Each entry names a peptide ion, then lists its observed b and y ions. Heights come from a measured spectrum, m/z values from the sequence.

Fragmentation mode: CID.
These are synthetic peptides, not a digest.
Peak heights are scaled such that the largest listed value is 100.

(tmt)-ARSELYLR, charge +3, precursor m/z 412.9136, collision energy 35
175.1190 36.0 = y1
226.1368 4.0 = y3^2
229.1579 32.0 = b2^2
272.6739 12.0 = b3^2
282.6788 3.0 = y4^2
288.2030 28.0 = y2
301.2073 12.0 = b1
337.1952 65.0 = b4^2
347.2001 4.0 = y5^2
390.7162 8.0 = y6^2
393.7372 42.0 = b5^2
451.2664 78.0 = y3
457.3084 9.0 = b2
468.7667 6.0 = y7^2
475.2689 100.0 = b6^2
531.8109 86.0 = b7^2
544.3405 3.0 = b3
564.3504 62.0 = y4
673.3831 2.0 = b4
693.3930 9.0 = y5
780.4250 10.0 = y6
786.4671 4.0 = b5
949.5305 11.0 = b6

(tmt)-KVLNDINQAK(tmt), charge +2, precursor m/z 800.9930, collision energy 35
376.2757 100.0 = y1
400.2474 5.4 = b5^2
401.7528 5.4 = y5^2
447.3128 29.7 = y2
456.7894 5.4 = b6^2
457.3336 43.2 = b2
459.2663 2.7 = y6^2
513.8109 5.4 = b7^2
516.2878 10.8 = y7^2
570.4177 32.4 = b3
572.8298 13.5 = y8^2
575.3714 21.6 = y3
613.3588 18.9 = b9^2
622.3640 18.9 = y9^2
684.4606 37.8 = b4
689.4144 51.4 = y4
912.5716 10.8 = b6
917.5254 18.9 = y6
1026.6145 32.4 = b7
1031.5682 37.8 = y7
1144.6523 35.1 = y8
1154.6731 16.2 = b8
1225.7102 37.8 = b9
1243.7208 18.9 = y9

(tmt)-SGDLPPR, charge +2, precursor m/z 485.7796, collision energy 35
175.1190 53.1 = y1
241.6579 1.2 = y4^2
272.1717 56.8 = y2
299.1714 2.5 = y5^2
317.2022 34.6 = b1
327.6821 6.2 = y6^2
369.2245 87.6 = y3
374.2237 97.5 = b2
482.3085 81.5 = y4
489.2506 43.2 = b3
597.3355 2.5 = y5
602.3347 100.0 = b4
654.3569 8.6 = y6
699.3875 14.8 = b5
796.4402 11.1 = b6

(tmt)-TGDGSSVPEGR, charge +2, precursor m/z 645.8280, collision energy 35
232.1404 20.0 = y2
331.2179 4.0 = b1
388.2393 3.0 = b2
458.2358 12.0 = y4
503.2663 100.0 = b3
557.3042 2.0 = y5
560.2878 2.0 = b4
731.3682 2.0 = y7
734.3518 9.0 = b6
788.3897 95.0 = y8
833.4202 25.0 = b7
903.4166 3.0 = y9
960.4381 8.0 = y10
1059.5156 25.0 = b9
1116.5371 4.0 = b10

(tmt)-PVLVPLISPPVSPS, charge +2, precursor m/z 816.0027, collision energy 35
290.1347 8.2 = y3
426.2914 2.1 = b2
486.2558 1.0 = y5
539.3754 3.1 = b3
583.3086 56.7 = y6
638.4438 39.2 = b4
670.3406 66.0 = y7
735.4966 2.1 = b5
783.4247 6.2 = y8
848.5807 6.2 = b6
961.6647 90.7 = b7
993.5615 28.9 = y10
1048.6968 100.0 = b8
1092.6299 2.1 = y11
1145.7495 2.1 = b9
1205.7140 2.1 = y12
1341.8707 29.9 = b11
1428.9027 18.6 = b12

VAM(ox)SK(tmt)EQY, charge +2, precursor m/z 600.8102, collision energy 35
182.0812 4.0 = y1
310.1397 9.0 = y2
318.1482 6.0 = b3
381.7227 5.0 = b5^2
398.7238 1.0 = y4^2
405.1802 4.0 = b4
439.1823 7.0 = y3
442.2398 4.0 = y5^2
446.2440 10.0 = b6^2
510.2733 100.0 = b7^2
515.7574 49.0 = y6^2
551.2760 19.0 = y7^2
762.4381 37.0 = b5
796.4402 7.0 = y4
883.4723 22.0 = y5
891.4807 32.0 = b6
1019.5393 2.0 = b7
1030.5077 3.0 = y6

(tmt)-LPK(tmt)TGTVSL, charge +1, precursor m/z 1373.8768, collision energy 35
797.5649 9.0 = b3
898.6126 5.0 = b4
934.5771 2.0 = y7
955.6341 3.0 = b5
1031.6299 100.0 = y8
1056.6818 12.0 = b6
1155.7501 26.0 = b7
1242.7822 11.0 = b8

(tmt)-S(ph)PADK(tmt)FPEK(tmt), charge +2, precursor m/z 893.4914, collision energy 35
376.2757 27.0 = y1
397.1686 26.0 = b1
494.2213 3.0 = b2
505.3183 3.0 = y2
553.8524 24.0 = y5^2
565.2584 6.0 = b3
602.3711 39.0 = y3
646.8843 3.0 = y7^2
680.2854 63.0 = b4
695.4108 94.0 = y8^2
705.8572 51.0 = b8^2
749.4395 24.0 = y4
1037.5433 13.0 = b5
1106.6974 100.0 = y5
1184.6117 18.0 = b6
1221.7244 8.0 = y6
1389.8142 41.0 = y8
1410.7070 10.0 = b8

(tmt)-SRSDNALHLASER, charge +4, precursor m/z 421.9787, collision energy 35
175.1190 8.0 = y1
237.1553 2.0 = b2^2
288.1610 9.0 = y5^2
299.5031 1.0 = y8^3
304.1616 3.0 = y2
337.5174 10.0 = y9^3
338.1848 27.0 = b4^2
356.6905 21.0 = y6^2
370.8666 89.0 = b8^3
375.8597 2.0 = y10^3
391.1936 38.0 = y3
395.2063 10.0 = b5^2
404.8704 3.0 = y11^3
408.5613 41.0 = b9^3
413.2325 21.0 = y7^2
430.7248 19.0 = b6^2
432.2404 12.0 = b10^3
448.7511 4.0 = y8^2
456.9041 4.0 = y12^3
461.2510 4.0 = b11^3
462.2307 83.0 = y4
473.3033 23.0 = b2
487.2668 100.0 = b7^2
504.2652 12.0 = b12^3
505.7725 10.0 = y9^2
555.7963 95.0 = b8^2
575.3148 44.0 = y5
612.3383 2.0 = b9^2
647.8569 1.0 = b10^2
712.3737 4.0 = y6
973.5264 4.0 = b7

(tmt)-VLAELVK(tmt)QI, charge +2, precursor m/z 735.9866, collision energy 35
329.2386 31.0 = b1
442.3227 28.0 = b2
513.3598 22.0 = b3
606.4100 82.0 = b7^2
617.4184 37.0 = y3
642.4024 36.0 = b4
670.4393 100.0 = b8^2
716.4868 28.0 = y4
755.4865 30.0 = b5
829.5709 28.0 = y5
854.5549 29.0 = b6
958.6135 29.0 = y6
1029.6505 46.0 = y7
1142.7346 66.0 = y8
1211.8127 3.0 = b7